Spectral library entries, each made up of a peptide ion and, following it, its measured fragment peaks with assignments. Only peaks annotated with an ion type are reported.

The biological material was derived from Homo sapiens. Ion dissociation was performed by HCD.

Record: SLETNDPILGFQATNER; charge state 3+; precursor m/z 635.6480
101.071		194 "Imm-Q";
102.055		128 "Imm-E";
120.081		999 "Imm-F";
143.117		74 "LG-CO internal";
171.112		99 "LG internal";
173.128		681 "a2";
175.119		341 "y1";
177.102		184 "GF-CO internal";
183.149		173 "PI-CO internal";
199.180		109 "IL-CO internal";
201.123		418 "b2";
205.097		99 "GF internal";
211.143		103 "PI internal";
227.174		99 "IL internal";
276.133		71 "FQ internal";
304.160		76 "y2";
326.169		81 "DPI internal";
350.670		105 "y6-H2O++";
418.201		100 "y3";
460.166		72 "ETND internal";
519.251		348 "y4";
590.287		640 "y5";
642.273		86 "b6-H2O";
701.321		115 "y6-NH3";
718.346		400 "y6";
842.417		73 "a8";
852.406		75 "b8-H2O";
853.398		83 "b8-NH3";
865.414		175 "y7";
870.417		128 "b8";
922.433		658 "y8";
1035.518		310 "y9"
Probability: 99%

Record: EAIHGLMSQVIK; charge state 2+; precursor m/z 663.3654
110.072		319 "Imm-H";
129.103		185 "y1-H2O";
130.087		127 "y1-NH3";
147.113		250 "y1";
157.134		70 "AI-CO internal";
185.129		116 "AI internal";
201.087		221 "b2";
251.150		66 "IH internal";
260.197		269 "y2";
286.176		78 "a3";
359.266		61 "y3";
423.235		94 "a4";
433.220		116 "b4-H2O";
451.235		221 "b4";
506.786		999 "y9++";
508.250		98 "b5";
563.328		123 "y10++";
603.329		67 "b6-H2O";
621.337		97 "b6";
654.365		610 "parent-H2O++";
705.399		110 "y6";
734.363		72 "b7-H2O";
752.378		60 "b7";
818.490		121 "y7";
875.505		762 "y8";
949.458		139 "b9-H2O";
967.466		157 "b9";
1012.564		307 "y9";
1048.528		118 "b10-H2O";
1066.536		240 "b10";
1179.615		106 "b11"
Probability: 99%

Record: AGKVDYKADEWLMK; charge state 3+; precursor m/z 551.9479
120.081		145 "b3-H2O++";
129.066		40 "b2";
129.102		999 "y1-H2O";
130.086		174 "y1-NH3";
136.076		182 "Imm-Y";
147.113		250 "y1";
159.091		125 "Imm-W";
186.124		129 "GK internal";
257.161		46 "b3";
278.153		141 "y2";
292.166		45 "YK internal";
338.218		41 "b4-H2O";
345.166		36 "y5-NH3++";
356.229		84 "b4";
391.238		47 "y3";
471.256		190 "b5";
509.263		30 "y12+++";
510.762		69 "y8++";
528.268		47 "y13+++";
577.316		61 "y4";
592.293		111 "y9++";
634.320		69 "b6";
649.808		65 "y10++";
689.331		42 "y5-NH3";
699.340		83 "y11++";
706.355		82 "y5";
762.412		40 "b7";
791.897		40 "y13++";
821.384		110 "y6";
892.421		306 "y7";
1020.515		43 "y8"
Probability: 99%

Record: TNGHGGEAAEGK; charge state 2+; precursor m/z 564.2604
102.055		92 "Imm-E";
110.072		322 "Imm-H";
129.103		564 "y1-H2O";
130.087		141 "y1-NH3";
147.114		278 "y1";
167.093		109 "GH-CO internal";
186.125		197 "y2-H2O";
195.088		140 "GH internal";
204.135		999 "y2";
205.136		38 "y2 isotope";
216.099		185 "b2";
315.167		248 "y3-H2O";
333.178		281 "y3";
382.185		272 "a4";
404.212		71 "y4";
410.180		190 "b4";
428.203		416 "y9++";
456.714		397 "y10++";
505.223		61 "y11-NH3++";
513.740		190 "y11++";
555.252		273 "parent-H2O++";
555.747		487 "parent-NH3++";
636.239		31 "b7-NH3";
661.316		130 "y7";
718.339		618 "y8";
724.306		116 "b8";
795.349		141 "b9";
855.395		128 "y9";
912.422		153 "y10";
924.384		184 "b10"
Probability: 99%